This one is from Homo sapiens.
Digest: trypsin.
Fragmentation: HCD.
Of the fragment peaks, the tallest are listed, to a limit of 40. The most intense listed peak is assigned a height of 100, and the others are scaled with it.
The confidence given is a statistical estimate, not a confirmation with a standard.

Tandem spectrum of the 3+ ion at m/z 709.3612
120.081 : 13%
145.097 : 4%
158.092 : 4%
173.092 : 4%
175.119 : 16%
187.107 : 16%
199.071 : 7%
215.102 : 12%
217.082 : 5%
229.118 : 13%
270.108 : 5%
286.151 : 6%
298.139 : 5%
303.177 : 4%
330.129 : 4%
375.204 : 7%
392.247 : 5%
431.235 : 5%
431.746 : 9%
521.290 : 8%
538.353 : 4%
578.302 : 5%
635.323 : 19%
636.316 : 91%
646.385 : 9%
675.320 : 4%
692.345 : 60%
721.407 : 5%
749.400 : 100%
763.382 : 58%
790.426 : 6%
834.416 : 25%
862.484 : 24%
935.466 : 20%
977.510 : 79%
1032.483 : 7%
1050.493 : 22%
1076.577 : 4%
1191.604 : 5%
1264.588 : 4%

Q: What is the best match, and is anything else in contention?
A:
- [TMTpro]-SEDLLDVDTAAGGFQQR, almost certain, 99%

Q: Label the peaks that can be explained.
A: Imm-F at 120.081 | int. TA-CO at 145.097 | y1-NH3 at 158.092 | int. TA at 173.092 | y1 at 175.119 | int. DV-CO at 187.107 | int. DT-H2O at 199.071 | int. DV at 215.102 | int. DT at 217.082 | int. DL at 229.118 | y2-NH3 at 286.151 | y2 at 303.177 | int. DVD at 330.129 | b1 at 392.247 | y3 at 431.235 | b2 at 521.290 | y4 at 578.302 | y5 at 635.323 | b3 at 636.316 | y6-NH3 at 675.320 | y6 at 692.345 | a4 at 721.407 | b4 at 749.400 | y7 at 763.382 | y8 at 834.416 | b5 at 862.484 | y9 at 935.466 | b6 at 977.510 | y10-H2O at 1032.483 | y10 at 1050.493 | b7 at 1076.577 | b8 at 1191.604 | y12 at 1264.588

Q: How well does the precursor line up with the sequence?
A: Referenced to the computed m/z of 709.3610, the error is +0.3 ppm.

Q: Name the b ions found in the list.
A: b1, b2, b3, b4, b5, b6, b7 and b8.

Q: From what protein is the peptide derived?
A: F-box only protein 3 (FBXO3, Q9UK99), residues 171 to 187.

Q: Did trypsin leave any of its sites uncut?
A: Missed cleavages: none.